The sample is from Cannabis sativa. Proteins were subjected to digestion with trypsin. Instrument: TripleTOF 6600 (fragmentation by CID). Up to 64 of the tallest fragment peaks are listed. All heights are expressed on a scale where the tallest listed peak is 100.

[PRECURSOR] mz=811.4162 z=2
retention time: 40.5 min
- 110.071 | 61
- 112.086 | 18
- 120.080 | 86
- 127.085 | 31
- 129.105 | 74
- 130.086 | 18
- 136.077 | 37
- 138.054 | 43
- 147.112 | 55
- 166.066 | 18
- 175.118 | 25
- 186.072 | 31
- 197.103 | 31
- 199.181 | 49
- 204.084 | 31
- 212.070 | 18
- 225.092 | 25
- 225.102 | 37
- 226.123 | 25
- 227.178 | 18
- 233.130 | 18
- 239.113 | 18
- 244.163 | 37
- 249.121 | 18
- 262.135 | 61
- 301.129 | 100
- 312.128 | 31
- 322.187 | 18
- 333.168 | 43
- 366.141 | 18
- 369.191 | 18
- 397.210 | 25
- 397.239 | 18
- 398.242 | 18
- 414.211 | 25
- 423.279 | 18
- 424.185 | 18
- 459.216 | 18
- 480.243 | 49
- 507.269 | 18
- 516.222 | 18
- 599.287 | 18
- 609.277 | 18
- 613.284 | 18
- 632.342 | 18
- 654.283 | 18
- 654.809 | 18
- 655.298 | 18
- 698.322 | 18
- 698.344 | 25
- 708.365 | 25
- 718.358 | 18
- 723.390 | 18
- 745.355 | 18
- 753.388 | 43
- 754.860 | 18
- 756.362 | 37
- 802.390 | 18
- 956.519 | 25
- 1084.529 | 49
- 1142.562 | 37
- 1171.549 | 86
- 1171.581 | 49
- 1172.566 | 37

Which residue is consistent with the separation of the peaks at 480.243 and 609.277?
Taking the difference yields 129.034, in agreement with glutamate (E), residue mass 129.043.

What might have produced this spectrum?
LLSHSQSLFEFADK
Probability correct: 99%

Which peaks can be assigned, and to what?
| m/z | ion |
|---|---|
| 147.112 | y1+ |
| 262.135 | y2+ |
| 333.168 | y3+ |
| 480.243 | y4+ |
| 609.277 | y5+ |
| 756.362 | y6+ |
| 1084.529 | y9+ |
| 1171.549 | y10+ |
| 654.809 | y11++ |
| 698.322 | y12++ |
| 754.860 | y13++ |
| 227.178 | b2+ |
| 753.388 | b7+ |
| 507.269 | b9++ |
| 1142.562 | b10+ |
| 130.086 | y1-NH3+ |
| 199.181 | a2+ |
| 802.390 | p-H2O++ |
| 312.128 | int. SHS |
| 424.185 | int. FEF |
| 110.071 | Imm-H |
| 120.080 | Imm-F |

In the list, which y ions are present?
y1, y2, y3, y4, y5, y6, y9, y10, y11, y12 and y13.

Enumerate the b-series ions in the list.
b2, b7, b9 and b10.

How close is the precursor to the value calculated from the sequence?
The mass error is +1.9 ppm, as the calculated m/z is 811.4147.